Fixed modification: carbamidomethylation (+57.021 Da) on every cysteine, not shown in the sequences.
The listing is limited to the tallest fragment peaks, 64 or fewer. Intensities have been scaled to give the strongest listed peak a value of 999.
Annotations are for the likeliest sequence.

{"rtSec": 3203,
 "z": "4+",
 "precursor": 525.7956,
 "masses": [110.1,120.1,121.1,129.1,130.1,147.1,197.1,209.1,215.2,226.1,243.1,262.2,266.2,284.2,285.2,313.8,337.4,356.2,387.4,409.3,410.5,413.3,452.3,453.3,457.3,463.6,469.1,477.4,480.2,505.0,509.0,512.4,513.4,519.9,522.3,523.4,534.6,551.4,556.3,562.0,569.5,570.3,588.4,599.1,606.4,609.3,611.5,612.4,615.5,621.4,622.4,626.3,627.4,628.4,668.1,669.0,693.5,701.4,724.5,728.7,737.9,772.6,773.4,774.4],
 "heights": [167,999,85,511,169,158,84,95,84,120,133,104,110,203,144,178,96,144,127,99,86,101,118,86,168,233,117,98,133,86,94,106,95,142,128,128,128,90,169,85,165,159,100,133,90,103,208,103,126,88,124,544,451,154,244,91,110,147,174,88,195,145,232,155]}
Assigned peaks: 147.1 (y1 +K), 284.2 (y2 +H), 512.4 (y4 +EV), 626.3 (y6 +GG), 773.4 (y7 +F), 615.5 (y12²⁺), 243.1 (b2 +NK), 356.2 (b3 +L), 457.3 (b4 +T), 556.3 (b5 +V), 724.5 (b7 +AP), 129.1 (y1-H2O), 266.2 (y2-H2O), 226.1 (b2-NH3), 551.4 (y11²⁺ or y5-H2O), 609.3 (b6-H2O or y6-NH3), 110.1 (Imm-H), 120.1 (Imm-F)
Rank 1: NKLTVAPFKGGTLFGGEVHK [0.99]
Precursor mass error: +0.3 ppm
Share of listed intensity explained: 41%
Bond coverage: 11 of 19

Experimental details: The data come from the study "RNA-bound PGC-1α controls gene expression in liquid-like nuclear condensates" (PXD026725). The sample comes from Mus musculus. The sample was digested using trypsin. Fragment masses are of low resolution, good to about 0.5 m/z.